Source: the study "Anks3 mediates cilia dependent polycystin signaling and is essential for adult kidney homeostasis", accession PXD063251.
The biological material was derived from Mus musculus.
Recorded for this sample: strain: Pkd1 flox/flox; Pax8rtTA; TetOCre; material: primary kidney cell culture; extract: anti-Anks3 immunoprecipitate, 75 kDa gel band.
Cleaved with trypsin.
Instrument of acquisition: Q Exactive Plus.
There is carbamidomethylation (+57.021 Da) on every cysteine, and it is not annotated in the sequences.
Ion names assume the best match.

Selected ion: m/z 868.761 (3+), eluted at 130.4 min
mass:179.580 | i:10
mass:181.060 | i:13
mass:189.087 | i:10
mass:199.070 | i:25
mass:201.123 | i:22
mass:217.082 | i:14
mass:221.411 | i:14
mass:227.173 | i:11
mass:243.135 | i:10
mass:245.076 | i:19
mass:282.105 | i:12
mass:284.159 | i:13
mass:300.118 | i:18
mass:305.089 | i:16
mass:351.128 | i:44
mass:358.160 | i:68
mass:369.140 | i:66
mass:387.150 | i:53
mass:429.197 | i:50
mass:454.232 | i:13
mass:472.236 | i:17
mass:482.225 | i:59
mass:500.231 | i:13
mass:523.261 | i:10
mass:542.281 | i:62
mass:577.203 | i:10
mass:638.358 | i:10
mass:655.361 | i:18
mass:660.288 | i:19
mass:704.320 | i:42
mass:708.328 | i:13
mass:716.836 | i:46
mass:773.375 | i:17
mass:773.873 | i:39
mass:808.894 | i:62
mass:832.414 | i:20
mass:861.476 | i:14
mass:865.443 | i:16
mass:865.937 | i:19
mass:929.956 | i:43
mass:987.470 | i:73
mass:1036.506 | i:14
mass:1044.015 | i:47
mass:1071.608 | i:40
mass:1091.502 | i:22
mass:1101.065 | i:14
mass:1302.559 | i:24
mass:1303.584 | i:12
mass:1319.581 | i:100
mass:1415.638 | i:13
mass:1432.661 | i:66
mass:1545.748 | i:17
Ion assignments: 704.320 y6+, 832.414 y7+, 1091.502 y10+, 1319.581 y12+, 660.288 y12++, 1432.661 y13+, 716.836 y13++, 1545.748 y14+, 773.375 y14++, 808.894 y15++, 865.443 y16++, 929.956 y17++, 987.470 y18++, 1044.015 y19++, 217.082 b2+, 1036.506 b20++, 1302.559 y12-NH3+, 1415.638 y13-NH3+, 708.328 y13-NH3++, 199.070 b2-H2O+, 300.118 b3-H2O+, 387.150 b4-H2O+, 500.231 b5-H2O+, 189.087 a2+, 201.123 internal-SL, 227.173 internal-LL, 243.135 internal-EL, 245.076 internal-DE, 358.160 internal-LDE, 429.197 internal-DELA, 865.937 y16++ isotope
Suggested sequence: ESTSLLDELALINNGSDKGNEQEK (0.99)
Modified residues: none | Cleavages seen: 13 of 23 | Taxon: Mus musculus | Precursor neutral mass: 2603.261 Da | Order not fixed by the main ion series: E1-S2, T3-L5, G15-D17, G19-N20, E21-K24